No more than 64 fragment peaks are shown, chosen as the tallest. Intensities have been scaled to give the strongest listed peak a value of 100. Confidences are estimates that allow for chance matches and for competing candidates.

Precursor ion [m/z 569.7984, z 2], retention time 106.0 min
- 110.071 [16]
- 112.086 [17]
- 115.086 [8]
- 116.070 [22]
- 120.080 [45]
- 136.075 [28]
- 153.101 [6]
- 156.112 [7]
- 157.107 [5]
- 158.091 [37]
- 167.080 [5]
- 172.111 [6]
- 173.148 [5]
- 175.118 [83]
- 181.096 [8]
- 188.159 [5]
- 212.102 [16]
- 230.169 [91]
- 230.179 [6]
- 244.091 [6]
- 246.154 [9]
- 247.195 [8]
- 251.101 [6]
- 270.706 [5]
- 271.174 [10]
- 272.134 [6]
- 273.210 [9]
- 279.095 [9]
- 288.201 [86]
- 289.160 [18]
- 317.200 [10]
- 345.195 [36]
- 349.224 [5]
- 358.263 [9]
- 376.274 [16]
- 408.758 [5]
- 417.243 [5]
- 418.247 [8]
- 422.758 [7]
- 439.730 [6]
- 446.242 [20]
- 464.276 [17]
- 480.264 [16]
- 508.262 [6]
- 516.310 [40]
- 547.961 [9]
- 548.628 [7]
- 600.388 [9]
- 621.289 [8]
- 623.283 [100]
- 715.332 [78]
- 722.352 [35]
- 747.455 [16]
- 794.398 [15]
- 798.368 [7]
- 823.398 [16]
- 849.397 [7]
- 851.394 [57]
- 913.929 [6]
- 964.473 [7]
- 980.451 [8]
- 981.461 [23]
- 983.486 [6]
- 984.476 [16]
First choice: [TMT6plex]-DYDVEIR
Probability: 0.99
Modifications: a TMT 6/10/11-plex tag on the N-terminus | Calculated monoisotopic mass: 1137.5869 Da | Protein's organism: Rattus norvegicus | Observed mass: 1137.582 Da | Order not fixed by the main ion series: none
Peak labels:
- 110.071 [16] = unassigned
- 112.086 [17] = imm(R-NH3)
- 115.086 [8] = unassigned
- 116.070 [22] = unassigned
- 120.080 [45] = unassigned
- 136.075 [28] = imm(Y)
- 153.101 [6] = unassigned
- 156.112 [7] = unassigned
- 157.107 [5] = y1-H2O
- 158.091 [37] = y1-NH3
- 167.080 [5] = unassigned
- 172.111 [6] = unassigned
- 173.148 [5] = unassigned
- 175.118 [83] = y1
- 181.096 [8] = unassigned
- 188.159 [5] = unassigned
- 212.102 [16] = unassigned
- 230.169 [91] = whole tag
- 230.179 [6] = unassigned
- 244.091 [6] = unassigned
- 246.154 [9] = unassigned
- 247.195 [8] = unassigned
- 251.101 [6] = int. YD-CO
- 270.706 [5] = unassigned
- 271.174 [10] = y2-NH3
- 272.134 [6] = unassigned
- 273.210 [9] = unassigned
- 279.095 [9] = int. YD
- 288.201 [86] = y2
- 289.160 [18] = unassigned
- 317.200 [10] = a1
- 345.195 [36] = b1
- 349.224 [5] = unassigned
- 358.263 [9] = unassigned
- 376.274 [16] = unassigned
- 408.758 [5] = unassigned
- 417.243 [5] = y3
- 418.247 [8] = unassigned
- 422.758 [7] = unassigned
- 439.730 [6] = unassigned
- 446.242 [20] = unassigned
- 464.276 [17] = unassigned
- 480.264 [16] = a2
- 508.262 [6] = b2
- 516.310 [40] = y4
- 547.961 [9] = unassigned
- 548.628 [7] = unassigned
- 600.388 [9] = unassigned
- 621.289 [8] = unassigned
- 623.283 [100] = b3
- 715.332 [78] = unassigned
- 722.352 [35] = b4
- 747.455 [16] = unassigned
- 794.398 [15] = y6
- 798.368 [7] = unassigned
- 823.398 [16] = a5
- 849.397 [7] = unassigned
- 851.394 [57] = b5
- 913.929 [6] = unassigned
- 964.473 [7] = b6
- 980.451 [8] = unassigned
- 981.461 [23] = unassigned
- 983.486 [6] = unassigned
- 984.476 [16] = unassigned

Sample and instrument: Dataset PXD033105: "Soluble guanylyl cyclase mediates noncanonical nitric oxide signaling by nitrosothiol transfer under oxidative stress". Organisms in this study: Mus musculus and Rattus norvegicus. The proteins had been digested by trypsin. Instrument | Q Exactive HF.